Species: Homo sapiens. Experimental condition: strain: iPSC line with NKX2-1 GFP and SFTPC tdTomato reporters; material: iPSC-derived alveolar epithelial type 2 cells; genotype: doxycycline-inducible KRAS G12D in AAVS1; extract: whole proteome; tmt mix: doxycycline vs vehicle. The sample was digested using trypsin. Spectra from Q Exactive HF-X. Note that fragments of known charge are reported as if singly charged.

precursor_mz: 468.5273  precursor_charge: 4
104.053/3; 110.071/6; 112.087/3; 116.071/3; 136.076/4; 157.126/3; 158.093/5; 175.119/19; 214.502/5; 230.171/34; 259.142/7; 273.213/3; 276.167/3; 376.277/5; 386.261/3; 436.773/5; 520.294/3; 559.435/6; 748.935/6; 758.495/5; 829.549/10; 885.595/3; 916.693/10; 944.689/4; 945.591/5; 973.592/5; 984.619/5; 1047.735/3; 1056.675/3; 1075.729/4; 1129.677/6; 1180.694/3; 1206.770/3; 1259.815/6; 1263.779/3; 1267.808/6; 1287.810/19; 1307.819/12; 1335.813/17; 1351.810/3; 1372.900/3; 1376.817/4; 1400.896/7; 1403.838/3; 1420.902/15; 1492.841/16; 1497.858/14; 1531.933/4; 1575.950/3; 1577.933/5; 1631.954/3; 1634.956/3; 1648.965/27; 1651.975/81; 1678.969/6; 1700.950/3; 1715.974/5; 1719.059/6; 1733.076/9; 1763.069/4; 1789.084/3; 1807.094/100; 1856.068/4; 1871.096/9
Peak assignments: 175.12 is y1, 276.17 is y2, 520.29 is y4, 944.69 is b2, 1075.73 is b3, 1351.81 is b5, 158.09 is y1-NH3, 259.14 is y2-NH3, 1287.81 is b5-CH4SO, 1400.90 is b6-CH4SO, 1531.93 is b7-CH4SO, 1577.93 is b7-H2O, 1678.97 is b8-H2O, 559.44 is a1, 916.69 is a2, 1047.74 is a3, 1871.10 is precursor, 104.05 is imm M, 112.09 is imm R-NH3, 230.17 is intact tag
Proposed peptides:
1. (tmt)-K(tmt)K(tmt)MM(ox)EIMTR [moderate]
2. (tmt)-K(tmt)K(tmt)MMEIM(ox)TR [very low]
3. (tmt)-K(tmt)K(tmt)M(ox)MEIMTR [very low]
Positional isomers that this scan does not fully resolve.
Protein match: Small ribosomal subunit protein eS1 (RPS3A, P61247); Position in protein: 166-174; Taxon: Homo sapiens